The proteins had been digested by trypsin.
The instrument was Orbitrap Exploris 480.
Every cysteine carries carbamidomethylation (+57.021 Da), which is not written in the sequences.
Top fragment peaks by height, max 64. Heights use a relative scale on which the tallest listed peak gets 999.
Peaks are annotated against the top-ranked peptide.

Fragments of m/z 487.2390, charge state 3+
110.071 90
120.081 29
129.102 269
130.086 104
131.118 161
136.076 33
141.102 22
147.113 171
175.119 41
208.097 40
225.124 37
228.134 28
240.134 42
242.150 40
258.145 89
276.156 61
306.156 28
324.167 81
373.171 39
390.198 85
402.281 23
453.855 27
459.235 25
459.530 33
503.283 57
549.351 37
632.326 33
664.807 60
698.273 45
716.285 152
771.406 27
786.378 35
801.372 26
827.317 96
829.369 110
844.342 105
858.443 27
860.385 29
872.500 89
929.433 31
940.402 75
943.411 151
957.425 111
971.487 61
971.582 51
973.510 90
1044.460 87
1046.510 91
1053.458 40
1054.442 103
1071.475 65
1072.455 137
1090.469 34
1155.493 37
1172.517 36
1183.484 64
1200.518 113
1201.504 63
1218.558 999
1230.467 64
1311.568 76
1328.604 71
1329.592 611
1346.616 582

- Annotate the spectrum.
  - y1 +K, 147.113
- y2 +E, 276.156
- y3 +N, 390.198
- y4 +L, 503.283
- y5 +E, 632.326
- y8 +REE, 1046.510
- y10 +GD, 1218.558
- y11 +Q, 1346.616
- b2 +LQ, 242.150
- b8, 957.425
- y1-H2O, 129.102
- y1-NH3, 130.086
- y2-H2O, 258.145
- y3-NH3, 373.171
- y11-H2O, 1328.604
- y11-NH3, 1329.592
- y11-H2O(2+), 664.807
- b2-NH3, 225.124
- b8-NH3, 940.402
- a8, 929.433
- int LN, 228.134

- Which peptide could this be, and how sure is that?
  LQGDREEELNEK [0.99]

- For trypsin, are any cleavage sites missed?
  Missed cleavages: 1; C-terminal to R5.

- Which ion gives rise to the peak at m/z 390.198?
  m/z 390.198, ion y3, the last 3 residues (NEK), charge 1+.

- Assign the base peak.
  The peak at m/z 1218.558 belongs to y10, i.e. the last 10 residues (GDREEELNEK), charge 1+.